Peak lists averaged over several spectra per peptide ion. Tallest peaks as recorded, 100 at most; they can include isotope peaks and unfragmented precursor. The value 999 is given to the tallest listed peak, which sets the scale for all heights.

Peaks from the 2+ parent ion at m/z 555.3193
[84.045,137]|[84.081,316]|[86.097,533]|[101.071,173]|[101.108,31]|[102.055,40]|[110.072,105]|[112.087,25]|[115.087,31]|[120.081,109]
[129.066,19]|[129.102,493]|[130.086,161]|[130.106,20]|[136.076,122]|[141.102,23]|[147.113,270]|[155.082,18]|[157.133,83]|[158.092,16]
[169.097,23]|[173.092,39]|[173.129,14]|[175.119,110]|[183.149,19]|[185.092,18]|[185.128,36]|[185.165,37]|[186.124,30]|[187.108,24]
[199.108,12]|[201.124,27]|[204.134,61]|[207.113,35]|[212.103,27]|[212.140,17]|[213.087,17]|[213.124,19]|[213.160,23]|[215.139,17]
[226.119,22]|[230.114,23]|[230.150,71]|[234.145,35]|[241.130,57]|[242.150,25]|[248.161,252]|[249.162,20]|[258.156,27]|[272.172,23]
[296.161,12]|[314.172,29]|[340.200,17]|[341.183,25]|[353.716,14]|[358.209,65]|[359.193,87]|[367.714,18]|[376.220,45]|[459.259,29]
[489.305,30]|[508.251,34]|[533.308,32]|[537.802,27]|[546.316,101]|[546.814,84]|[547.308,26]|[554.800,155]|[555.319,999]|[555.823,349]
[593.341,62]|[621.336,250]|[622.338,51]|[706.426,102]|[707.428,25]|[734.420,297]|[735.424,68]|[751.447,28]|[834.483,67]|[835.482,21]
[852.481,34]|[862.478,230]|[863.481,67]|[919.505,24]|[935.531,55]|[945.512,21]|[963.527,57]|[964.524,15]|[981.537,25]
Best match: TRYSIIQTK
Match probability: 0.99
Mods: none
Formula: C49H84N14O15
Theoretical neutral mass: 1108.6241 Da
Explained intensity: 80%
Cleavages seen: 6 of 8
Protein match: Periplasmic chaperone PpiD (ppiD, P0ADY1)
Residues: 269-277
Stretches of unproven order: T1-R2, Y3-S4
Fragment matches: 555.319 [prec++]; 86.097 [immonium L/I]; 129.102 [y1-H2O]; 555.823 [prec++ M+1]; 84.081 [immonium K-NH3]; 734.420 [b6]; 147.113 [y1]; 248.161 [y2]; 621.336 [b5]; 862.478 [b7]; 101.071 [immonium Q]; 130.086 [y1-NH3]; 84.045 [immonium Q-NH3]; 136.076 [immonium Y]; 706.426 [a6]; 546.316 [prec-H2O++]; 359.193 [y3-NH3]; 546.814 [prec-H2O++ M+1]; 230.150 [y2-H2O]; 735.424 [b6 M+1]; 834.483 [a7]; 863.481 [b7 M+1]; 358.209 [y3-H2O]; 593.341 [a5]; 241.130 [b2-NH3]; 963.527 [b8]; 935.531 [a8]; 622.338 [b5 M+1]; 376.220 [y3]; 852.481 [y7]; 508.251 [b4]; 101.108 [immonium K]; 489.305 [y4]; 258.156 [b2]; 212.103 [int(QT-H2O)]; 201.124 [int(SI)]; 547.308 [prec-H2O++ M+2]; 707.428 [a6 M+1]; 242.150 [int(IQ)]; 112.087 [immonium R-NH3]; 230.114 [int(QT)]; 945.512 [b8-H2O]; 835.482 [a7 M+1]; 249.162 [y2 M+1]; 130.106 [y1-H2O M+1]; 367.714 [b6++]; 964.524 [b8 M+1]; 173.129 [int(SI-CO)]

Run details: The sample derives from Escherichia coli. MS2 fragmentation method: HCD.